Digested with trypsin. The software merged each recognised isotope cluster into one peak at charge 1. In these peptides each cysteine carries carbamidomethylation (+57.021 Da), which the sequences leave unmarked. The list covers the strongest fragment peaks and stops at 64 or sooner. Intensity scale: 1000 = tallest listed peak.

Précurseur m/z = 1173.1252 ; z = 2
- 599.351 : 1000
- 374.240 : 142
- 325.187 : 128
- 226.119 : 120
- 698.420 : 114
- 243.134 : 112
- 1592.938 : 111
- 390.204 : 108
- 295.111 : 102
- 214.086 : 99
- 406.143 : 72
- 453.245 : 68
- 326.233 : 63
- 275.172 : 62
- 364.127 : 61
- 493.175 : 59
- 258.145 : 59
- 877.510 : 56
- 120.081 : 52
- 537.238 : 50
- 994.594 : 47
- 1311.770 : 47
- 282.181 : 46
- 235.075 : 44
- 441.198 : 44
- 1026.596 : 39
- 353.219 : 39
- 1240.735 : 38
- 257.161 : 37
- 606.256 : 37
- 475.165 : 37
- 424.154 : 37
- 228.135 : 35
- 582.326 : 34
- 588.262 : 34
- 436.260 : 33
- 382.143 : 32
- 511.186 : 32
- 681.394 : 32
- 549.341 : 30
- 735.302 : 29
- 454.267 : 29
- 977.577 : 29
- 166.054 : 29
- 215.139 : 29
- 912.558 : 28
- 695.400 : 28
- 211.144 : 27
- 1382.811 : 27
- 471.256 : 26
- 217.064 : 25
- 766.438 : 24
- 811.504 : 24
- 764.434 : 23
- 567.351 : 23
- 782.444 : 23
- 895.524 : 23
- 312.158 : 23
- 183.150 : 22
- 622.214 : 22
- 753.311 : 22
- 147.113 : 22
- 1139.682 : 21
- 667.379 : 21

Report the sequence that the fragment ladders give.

Precursor (2+) at m/z 1173.1252: neutral mass 2344.236 Da.

y-ion series, C-terminus onward, starting at 19.018 (water plus a proton):
y1 147.113: +128.095 = K
y2 275.172: +128.059 = Q
y3 374.240: +99.068 = V
y5 599.351: +225.111 = a gap that could be P + Q
y6 698.420: +99.069 = V
y7 811.504: +113.084 = L/I
y8 912.558: +101.054 = T
y9 1026.596: +114.038 = N
y10 1139.682: +113.086 = L/I
y11 1240.735: +101.053 = T
y12 1311.770: +71.035 = A
y13 1382.811: +71.041 = A
y15 1592.938: +210.127 = a gap that could be L/I + P
Intact peptide (MH+) less the final y ion: 752.31 = an unresolved gap

For the b series, read from the N-terminus and start from a proton (1.007):
b2 243.134: +242.127 = a gap that could be E + L/I, or K + N
b3 390.204: +147.070 = F
b4 537.238: +147.034 = M(+15.99)
b6 753.311: +216.073 = a gap that could be D + T, or E + S

Reading, N- to C-terminus: {242.127}FM[Oxidation]{216.073}{210.127}AATLNTLV{225.111}VQK (unresolved stretches are given as masses). Any L could be I.

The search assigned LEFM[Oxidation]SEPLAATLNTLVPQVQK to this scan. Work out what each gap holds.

242.127: LE, 242.127 by calculation
216.073: SE, 216.075 by calculation
210.127: PL, 210.137 by calculation
225.111: PQ, 225.111 by calculation
Its calculated mass is 2344.235 Da, and the precursor gives 2344.236.

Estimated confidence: 99%
Peak assignments: 147.113: y1 +K; 275.172: y2 +Q; 374.240: y3 +V; 599.351: y5 +PQ; 698.420: y6 +V; 811.504: y7 +L; 912.558: y8 +T; 1026.596: y9 +N; 1139.682: y10 +L; 1240.735: y11 +T; 1311.770: y12 +A; 1382.811: y13 +A; 1592.938: y15 +PL; 243.134: b2 +LE; 390.204: b3 +F; 537.238: b4 +M[Oxidation]; 753.311: b6 +SE; 257.161: y2-H2O; 258.145: y2-NH3; 582.326: y5-NH3; 681.394: y6-NH3; 895.524: y8-NH3; 606.256: b5-H2O; 735.302: b6-H2O; 215.139: a2; 183.150: PL-CO internal; 211.144: PL internal; 217.064: M[Oxidation]S-H2O internal; 226.119: PQ internal; 228.135: LN internal; 235.075: M[Oxidation]S internal; 282.181: PLA internal; 295.111: FM[Oxidation] internal; 325.187: VPQ internal; 353.219: PLAA internal; 382.143: FM[Oxidation]S internal; 406.143: EFM[Oxidation]-H2O internal; 424.154: EFM[Oxidation] internal; 453.245: PQVQ internal; 454.267: PLAAT internal; 511.186: EFM[Oxidation]S internal; 567.351: PLAATL internal; 120.081: immonium F